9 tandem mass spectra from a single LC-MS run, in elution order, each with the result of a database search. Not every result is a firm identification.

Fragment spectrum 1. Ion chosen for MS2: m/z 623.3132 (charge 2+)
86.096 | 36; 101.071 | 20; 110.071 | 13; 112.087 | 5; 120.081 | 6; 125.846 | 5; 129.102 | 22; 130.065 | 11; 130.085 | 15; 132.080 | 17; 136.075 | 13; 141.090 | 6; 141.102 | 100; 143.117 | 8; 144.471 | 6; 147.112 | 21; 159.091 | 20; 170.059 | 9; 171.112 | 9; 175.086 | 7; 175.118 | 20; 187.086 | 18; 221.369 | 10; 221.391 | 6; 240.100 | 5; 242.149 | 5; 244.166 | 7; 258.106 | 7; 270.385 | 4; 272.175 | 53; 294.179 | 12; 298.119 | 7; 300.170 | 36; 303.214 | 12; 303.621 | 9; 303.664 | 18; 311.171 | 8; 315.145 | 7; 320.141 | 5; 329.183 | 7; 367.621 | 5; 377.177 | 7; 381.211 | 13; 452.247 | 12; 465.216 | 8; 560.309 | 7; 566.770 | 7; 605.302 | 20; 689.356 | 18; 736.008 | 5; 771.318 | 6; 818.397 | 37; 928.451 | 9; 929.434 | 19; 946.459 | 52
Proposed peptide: LWQEEQERK
Estimated confidence: very strong, 99%
Theoretical neutral mass: 1244.6149 Da; Protein match: mRNA export factor GLE1 (GLE1, Q53GS7); Species: Homo sapiens; Measured neutral mass: 1244.612 Da
Matched peaks: 272.175 (a2); 946.459 (y7); 818.397 (y6); 300.170 (b2); 86.096 (immonium L/I); 129.102 (y1-H2O); 147.112 (y1); 159.091 (immonium W); 101.071 (immonium Q); 929.434 (y7-NH3); 689.356 (y5); 130.085 (y1-NH3); 303.214 (y2); 928.451 (y7-H2O); 465.216 (y7-NH3²⁺); 258.106 (QE internal); 315.145 (WQ internal); 566.770 (y8²⁺); 560.309 (y4); 112.087 (immonium R-NH3)

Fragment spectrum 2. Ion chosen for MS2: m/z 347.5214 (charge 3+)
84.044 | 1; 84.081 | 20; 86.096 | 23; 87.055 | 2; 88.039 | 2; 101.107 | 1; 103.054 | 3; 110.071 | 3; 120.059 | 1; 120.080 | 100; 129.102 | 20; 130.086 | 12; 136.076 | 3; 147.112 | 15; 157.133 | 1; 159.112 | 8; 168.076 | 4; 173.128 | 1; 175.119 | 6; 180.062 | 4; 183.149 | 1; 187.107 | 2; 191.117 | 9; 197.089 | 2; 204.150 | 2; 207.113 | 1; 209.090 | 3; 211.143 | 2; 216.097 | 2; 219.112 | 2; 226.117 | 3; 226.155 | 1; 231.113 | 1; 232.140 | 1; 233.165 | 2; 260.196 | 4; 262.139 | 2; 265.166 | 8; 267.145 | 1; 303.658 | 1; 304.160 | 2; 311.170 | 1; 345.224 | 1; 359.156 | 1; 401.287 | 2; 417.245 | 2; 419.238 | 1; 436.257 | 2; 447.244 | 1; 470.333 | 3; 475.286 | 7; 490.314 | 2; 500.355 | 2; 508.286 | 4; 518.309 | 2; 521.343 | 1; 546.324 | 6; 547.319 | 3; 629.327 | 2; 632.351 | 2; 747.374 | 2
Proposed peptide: KDDKM[Oxidation]LFK
Estimated confidence: very weak, 25%
Measured neutral mass: 1039.542 Da
Matched peaks: 120.080 (immonium F); 86.096 (immonium L/I); 84.081 (immonium K-NH3); 129.102 (y1-H2O); 147.112 (y1); 130.086 (y1-NH3); 226.117 (b2-H2O); 88.039 (immonium D); 747.374 (b6); 101.107 (a1); 359.156 (b3)

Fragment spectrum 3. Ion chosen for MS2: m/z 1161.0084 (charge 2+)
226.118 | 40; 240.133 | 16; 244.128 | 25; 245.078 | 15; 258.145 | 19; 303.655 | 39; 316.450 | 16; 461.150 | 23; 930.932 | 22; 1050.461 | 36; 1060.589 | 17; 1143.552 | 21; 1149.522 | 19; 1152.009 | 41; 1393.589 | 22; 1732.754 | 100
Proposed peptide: ESEDKPEIEDVGSDEEEEKK
Estimated confidence: strong, 90%
Theoretical neutral mass: 2320.0078 Da; Protein match: Heat shock protein HSP 90-alpha (HSP90AA1, P07900); Species: Homo sapiens; Measured neutral mass: 2320.002 Da
Matched peaks: 1732.754 (y15); 1152.009 (precursor-H2O²⁺); 1050.461 (y9); 244.128 (DK internal); 461.150 (b4); 930.932 (y16²⁺); 1393.589 (y12); 1149.522 (y10); 258.145 (EK internal); 240.133 (EK-H2O internal); 245.078 (ED internal)

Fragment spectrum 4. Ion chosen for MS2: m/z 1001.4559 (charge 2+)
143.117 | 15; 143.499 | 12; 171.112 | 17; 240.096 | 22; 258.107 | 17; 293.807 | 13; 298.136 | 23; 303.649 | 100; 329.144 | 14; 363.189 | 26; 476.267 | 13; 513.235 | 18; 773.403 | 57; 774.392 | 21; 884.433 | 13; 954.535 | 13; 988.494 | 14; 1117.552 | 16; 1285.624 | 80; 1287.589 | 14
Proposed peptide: VAEQC[Carbamidomethyl]EPAESQPEALSEK
Estimated confidence: strong, 90%
Theoretical neutral mass: 2000.8997 Da; Protein match: TATA element modulatory factor (TMF1, P82094); Species: Homo sapiens; Measured neutral mass: 2000.897 Da
Matched peaks: 1285.624 (y12); 773.403 (y7); 363.189 (y3); 240.096 (EQ-H2O internal); 258.107 (EQ internal); 171.112 (b2); 143.117 (a2); 988.494 (y9); 329.144 (AEQ internal); 476.267 (y4); 884.433 (y8-NH3)

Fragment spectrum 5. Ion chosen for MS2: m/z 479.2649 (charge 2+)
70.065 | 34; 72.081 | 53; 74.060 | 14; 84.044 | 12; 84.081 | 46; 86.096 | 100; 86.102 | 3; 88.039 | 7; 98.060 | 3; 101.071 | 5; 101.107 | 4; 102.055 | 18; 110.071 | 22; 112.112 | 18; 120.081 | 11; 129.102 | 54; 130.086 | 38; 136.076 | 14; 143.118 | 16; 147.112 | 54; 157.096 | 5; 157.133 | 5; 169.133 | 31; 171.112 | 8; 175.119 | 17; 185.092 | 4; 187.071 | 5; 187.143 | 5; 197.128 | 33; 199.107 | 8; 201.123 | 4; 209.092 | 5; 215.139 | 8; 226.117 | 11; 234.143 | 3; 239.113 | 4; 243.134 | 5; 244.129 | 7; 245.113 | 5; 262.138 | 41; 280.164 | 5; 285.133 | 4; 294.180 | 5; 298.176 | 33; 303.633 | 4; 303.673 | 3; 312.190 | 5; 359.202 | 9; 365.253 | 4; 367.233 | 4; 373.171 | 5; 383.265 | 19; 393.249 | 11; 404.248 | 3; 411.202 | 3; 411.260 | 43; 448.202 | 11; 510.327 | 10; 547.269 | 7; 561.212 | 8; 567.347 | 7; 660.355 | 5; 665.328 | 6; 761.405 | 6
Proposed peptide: SPIIAEEAK
Estimated confidence: strong, 90%
Theoretical neutral mass: 956.5179 Da; Protein match: Regulator of spindle assembly protein 2 (rsa-2, G5EFV3); Species: Caenorhabditis elegans; Measured neutral mass: 956.515 Da
Matched peaks: 86.096 (immonium L/I); 129.102 (y1-H2O); 147.112 (y1); 84.081 (immonium K-NH3); 411.260 (b4); 130.086 (y1-NH3); 70.065 (immonium P); 298.176 (b3); 383.265 (a4); 102.055 (immonium E); 84.044 (immonium E-H2O); 393.249 (b4-H2O); 547.269 (y5); 280.164 (b3-H2O); 660.355 (y6); 157.096 (a2); 101.107 (immonium K); 201.123 (y2-NH3); 185.092 (b2)

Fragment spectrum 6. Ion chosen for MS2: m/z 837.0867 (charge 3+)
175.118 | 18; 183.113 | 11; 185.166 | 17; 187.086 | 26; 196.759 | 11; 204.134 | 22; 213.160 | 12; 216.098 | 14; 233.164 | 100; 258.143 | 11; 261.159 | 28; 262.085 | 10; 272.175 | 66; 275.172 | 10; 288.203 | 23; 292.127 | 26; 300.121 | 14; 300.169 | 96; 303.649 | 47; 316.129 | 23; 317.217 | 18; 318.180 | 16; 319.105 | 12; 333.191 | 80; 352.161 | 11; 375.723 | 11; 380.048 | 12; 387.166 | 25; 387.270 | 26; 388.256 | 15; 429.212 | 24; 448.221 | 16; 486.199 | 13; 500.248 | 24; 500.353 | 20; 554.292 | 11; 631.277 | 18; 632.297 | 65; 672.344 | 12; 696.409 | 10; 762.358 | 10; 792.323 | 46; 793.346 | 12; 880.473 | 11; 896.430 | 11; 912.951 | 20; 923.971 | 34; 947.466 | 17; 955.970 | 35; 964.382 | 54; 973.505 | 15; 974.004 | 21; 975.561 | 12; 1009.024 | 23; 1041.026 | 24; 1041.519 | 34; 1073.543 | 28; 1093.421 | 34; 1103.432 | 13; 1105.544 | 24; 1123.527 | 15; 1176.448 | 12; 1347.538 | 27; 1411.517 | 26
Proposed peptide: LWEAVSGAQPVGREEVEHM[Oxidation]IQK
Estimated confidence: strong, 90%
Theoretical neutral mass: 2508.2431 Da; Protein match: Zinc finger protein 346 (ZNF346, Q9UL40); Species: Homo sapiens; Measured neutral mass: 2508.238 Da
Matched peaks: 300.169 (b2); 272.175 (a2); 955.970 (y17²⁺); 923.971 (y17-CH4SO²⁺); 1041.519 (y19²⁺ isotope); 1073.543 (y20-CH4SO²⁺); 387.166 (WEA internal); 429.212 (b3); 500.248 (b4); 1105.544 (y20²⁺); 1041.026 (y19²⁺); 1009.024 (y19-CH4SO²⁺); 947.466 (y17-NH3²⁺); 388.256 (y3); 216.098 (SGA internal); 672.344 (y5); 258.143 (y2-NH3); 275.172 (y2)

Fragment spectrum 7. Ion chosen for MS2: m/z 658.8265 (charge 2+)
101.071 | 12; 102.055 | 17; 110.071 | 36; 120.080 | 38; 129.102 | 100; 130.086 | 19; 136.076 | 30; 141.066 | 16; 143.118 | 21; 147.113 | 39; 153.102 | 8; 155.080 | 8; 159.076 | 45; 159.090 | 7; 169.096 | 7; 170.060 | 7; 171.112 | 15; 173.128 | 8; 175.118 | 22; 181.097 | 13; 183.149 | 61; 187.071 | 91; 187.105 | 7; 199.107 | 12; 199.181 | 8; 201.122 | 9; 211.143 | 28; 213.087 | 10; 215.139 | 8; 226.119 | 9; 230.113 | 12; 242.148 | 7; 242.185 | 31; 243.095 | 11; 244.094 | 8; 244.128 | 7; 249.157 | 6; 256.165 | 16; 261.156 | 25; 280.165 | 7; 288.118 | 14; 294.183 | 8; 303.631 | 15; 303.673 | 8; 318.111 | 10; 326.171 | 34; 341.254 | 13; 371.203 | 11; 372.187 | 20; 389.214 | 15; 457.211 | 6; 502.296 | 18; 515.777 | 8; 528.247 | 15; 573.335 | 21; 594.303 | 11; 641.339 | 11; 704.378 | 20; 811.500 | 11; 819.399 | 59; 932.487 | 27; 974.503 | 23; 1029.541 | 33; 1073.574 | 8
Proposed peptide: GETPLDMALQNK
Estimated confidence: very strong, 99%
Theoretical neutral mass: 1315.6442 Da; Protein match: Palmitoyltransferase ZDHHC13 (ZDHHC13, Q8IUH4); Species: Homo sapiens; Measured neutral mass: 1315.638 Da
Matched peaks: 129.102 (y1-H2O); 187.071 (b2); 819.399 (y7); 159.076 (a2); 147.113 (y1); 326.171 (PLD internal); 1029.541 (y9); 932.487 (y8); 261.156 (y2); 573.335 (y5); 704.378 (y6); 372.187 (y3-NH3); 130.086 (y1-NH3); 502.296 (y4); 102.055 (immonium E); 528.247 (PLDMA internal); 389.214 (y3); 288.118 (b3); 101.071 (immonium Q); 371.203 (y3-H2O); 318.111 (DMA internal); 244.128 (y2-NH3); 457.211 (PLDM internal)

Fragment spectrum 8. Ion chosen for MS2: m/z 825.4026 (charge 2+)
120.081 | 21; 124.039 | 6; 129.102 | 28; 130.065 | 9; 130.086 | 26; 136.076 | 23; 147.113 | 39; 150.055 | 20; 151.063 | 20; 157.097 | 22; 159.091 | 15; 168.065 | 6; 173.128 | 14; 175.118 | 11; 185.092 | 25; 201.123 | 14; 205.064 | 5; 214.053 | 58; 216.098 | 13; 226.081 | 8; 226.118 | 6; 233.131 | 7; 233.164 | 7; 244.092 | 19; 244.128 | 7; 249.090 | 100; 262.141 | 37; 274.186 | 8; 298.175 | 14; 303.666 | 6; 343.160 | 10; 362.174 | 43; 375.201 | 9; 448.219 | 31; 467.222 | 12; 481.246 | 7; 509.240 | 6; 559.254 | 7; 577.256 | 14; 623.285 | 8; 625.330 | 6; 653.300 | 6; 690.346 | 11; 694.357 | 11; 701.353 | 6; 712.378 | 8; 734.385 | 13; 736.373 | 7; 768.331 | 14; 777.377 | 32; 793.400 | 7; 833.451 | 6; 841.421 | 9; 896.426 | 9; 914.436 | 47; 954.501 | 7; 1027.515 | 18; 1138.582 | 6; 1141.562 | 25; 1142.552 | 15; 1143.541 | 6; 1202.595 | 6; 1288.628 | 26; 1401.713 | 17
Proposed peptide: TM[Oxidation]LFNIHSLEWDK
Estimated confidence: very strong, 99%
Theoretical neutral mass: 1648.7919 Da; Measured neutral mass: 1648.791 Da
Matched peaks: 249.090 (b2); 914.436 (y7); 362.174 (b3); 147.113 (y1); 262.141 (y2); 777.377 (y6); 448.219 (y3); 129.102 (y1-H2O); 130.086 (y1-NH3); 1288.628 (y10); 185.092 (b2-CH4SO); 1141.562 (y9); 120.081 (immonium F); 1027.515 (y8); 1401.713 (y11); 159.091 (immonium W); 298.175 (b3-CH4SO); 201.123 (SL internal); 173.128 (SL-CO internal); 577.256 (y4); 467.222 (HSLE internal); 690.346 (y5); 375.201 (LFN internal); 896.426 (y7-H2O); 623.285 (b5); 481.246 (a4); 244.128 (y2-H2O); 736.373 (b6); 559.254 (y4-H2O); 793.400 (precursor-CH4SO²⁺); 1138.582 (b10-CH4SO); 509.240 (b4); 1202.595 (b10)

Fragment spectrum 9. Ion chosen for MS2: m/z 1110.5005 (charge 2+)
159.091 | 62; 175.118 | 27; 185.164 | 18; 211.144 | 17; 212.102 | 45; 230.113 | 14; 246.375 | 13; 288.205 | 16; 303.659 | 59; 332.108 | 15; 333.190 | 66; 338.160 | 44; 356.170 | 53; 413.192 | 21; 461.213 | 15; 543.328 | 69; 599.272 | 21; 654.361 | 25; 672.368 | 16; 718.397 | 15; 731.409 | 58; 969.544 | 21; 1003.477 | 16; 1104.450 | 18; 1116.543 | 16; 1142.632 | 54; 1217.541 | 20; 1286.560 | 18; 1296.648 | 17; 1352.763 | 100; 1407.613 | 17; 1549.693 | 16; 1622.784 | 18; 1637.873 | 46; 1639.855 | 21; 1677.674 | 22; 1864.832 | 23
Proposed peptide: AFHGWNEFDISEDEPLWK
Estimated confidence: strong, 90%
Theoretical neutral mass: 2218.9960 Da; Protein match: Calcium-transporting ATPase type 2C member 1 (ATP2C1, P98194); Species: Homo sapiens; Measured neutral mass: 2218.986 Da
Matched peaks: 543.328 (y4); 333.190 (y2); 159.091 (immonium W); 356.170 (b3); 338.160 (b3-H2O); 654.361 (y5-H2O); 1864.832 (y15); 1677.674 (b14); 413.192 (b4); 599.272 (b5); 1217.541 (b10); 1286.560 (b11-H2O); 1104.450 (b9); 211.144 (PL internal); 1003.477 (y8); 1116.543 (y9); 672.368 (y5); 332.108 (SED internal)

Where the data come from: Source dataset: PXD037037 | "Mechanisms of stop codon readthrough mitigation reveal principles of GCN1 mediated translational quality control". Species in the dataset: Caenorhabditis elegans and Homo sapiens. Proteins were subjected to digestion with trypsin. Fragment spectra were generated by HCD and measured on Q Exactive HF.